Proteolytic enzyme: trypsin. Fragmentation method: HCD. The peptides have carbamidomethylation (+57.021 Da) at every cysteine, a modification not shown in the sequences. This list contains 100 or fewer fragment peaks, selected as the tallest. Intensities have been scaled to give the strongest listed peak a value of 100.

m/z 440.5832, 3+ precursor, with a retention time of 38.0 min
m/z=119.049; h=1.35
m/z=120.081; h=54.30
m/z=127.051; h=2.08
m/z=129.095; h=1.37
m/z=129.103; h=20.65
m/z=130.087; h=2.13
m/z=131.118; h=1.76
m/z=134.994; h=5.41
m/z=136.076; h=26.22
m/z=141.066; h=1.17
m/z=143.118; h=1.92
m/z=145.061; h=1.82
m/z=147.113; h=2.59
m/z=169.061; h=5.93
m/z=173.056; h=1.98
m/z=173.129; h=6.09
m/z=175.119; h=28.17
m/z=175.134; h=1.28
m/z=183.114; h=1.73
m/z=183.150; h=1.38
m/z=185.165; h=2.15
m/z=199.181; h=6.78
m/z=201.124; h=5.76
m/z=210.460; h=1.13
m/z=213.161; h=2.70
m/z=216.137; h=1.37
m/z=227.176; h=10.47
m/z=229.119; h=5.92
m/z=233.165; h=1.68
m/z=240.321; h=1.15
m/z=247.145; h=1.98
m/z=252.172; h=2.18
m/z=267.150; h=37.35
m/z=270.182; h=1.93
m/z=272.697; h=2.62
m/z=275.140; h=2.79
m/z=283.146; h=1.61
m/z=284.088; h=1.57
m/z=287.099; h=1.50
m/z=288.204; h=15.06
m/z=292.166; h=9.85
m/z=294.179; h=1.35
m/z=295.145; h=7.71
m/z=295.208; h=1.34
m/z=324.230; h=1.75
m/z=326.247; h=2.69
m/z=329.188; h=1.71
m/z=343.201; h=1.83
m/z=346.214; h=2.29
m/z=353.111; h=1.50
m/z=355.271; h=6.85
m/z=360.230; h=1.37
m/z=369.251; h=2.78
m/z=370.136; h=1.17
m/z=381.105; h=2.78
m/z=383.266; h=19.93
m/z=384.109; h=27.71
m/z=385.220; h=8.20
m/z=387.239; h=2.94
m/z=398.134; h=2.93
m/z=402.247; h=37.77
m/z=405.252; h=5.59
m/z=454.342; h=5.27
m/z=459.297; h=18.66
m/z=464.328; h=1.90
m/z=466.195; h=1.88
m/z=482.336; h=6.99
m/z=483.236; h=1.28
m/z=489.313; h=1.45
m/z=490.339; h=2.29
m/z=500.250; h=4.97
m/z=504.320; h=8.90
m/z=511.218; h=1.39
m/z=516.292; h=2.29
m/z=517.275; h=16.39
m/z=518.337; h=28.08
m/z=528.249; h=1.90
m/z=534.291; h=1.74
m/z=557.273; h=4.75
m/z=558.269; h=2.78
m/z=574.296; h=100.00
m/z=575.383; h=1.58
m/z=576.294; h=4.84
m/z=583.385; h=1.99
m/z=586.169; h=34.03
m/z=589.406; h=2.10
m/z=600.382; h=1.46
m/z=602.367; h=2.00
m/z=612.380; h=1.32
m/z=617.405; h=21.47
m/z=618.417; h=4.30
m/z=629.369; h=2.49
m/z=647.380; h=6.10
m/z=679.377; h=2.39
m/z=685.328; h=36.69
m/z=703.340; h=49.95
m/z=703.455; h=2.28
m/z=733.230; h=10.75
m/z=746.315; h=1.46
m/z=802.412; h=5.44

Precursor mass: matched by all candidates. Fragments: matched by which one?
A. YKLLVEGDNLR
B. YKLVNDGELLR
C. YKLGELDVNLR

A = YKLLVEGDNLR. Count the b and y ions that match: 11 for A, 6 for B and 5 for C.

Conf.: firm
Explained peaks:
175.119,y1+
288.204,y2+
402.247,y3+
517.275,y4+
574.296,y5+
703.340,y6+
802.412,y7+
292.166,b2+
405.252,b3+
518.337,b4+
617.405,b5+
385.220,y3-NH3+
500.250,y4-NH3+
557.273,y5-NH3+
685.328,y6-H2O+
275.140,b2-NH3+
387.239,b3-H2O+
600.382,b5-NH3+
490.339,a4+
589.406,a5+
145.061,internal GD-CO
173.056,internal GD
185.165,internal LV-CO
199.181,internal LL-CO
201.124,internal VE-CO
213.161,internal LV
227.176,internal LL
229.119,internal VE
287.099,internal GDN
326.247,internal LLV
355.271,internal KLL
454.342,internal KLLV
136.076,immonium Y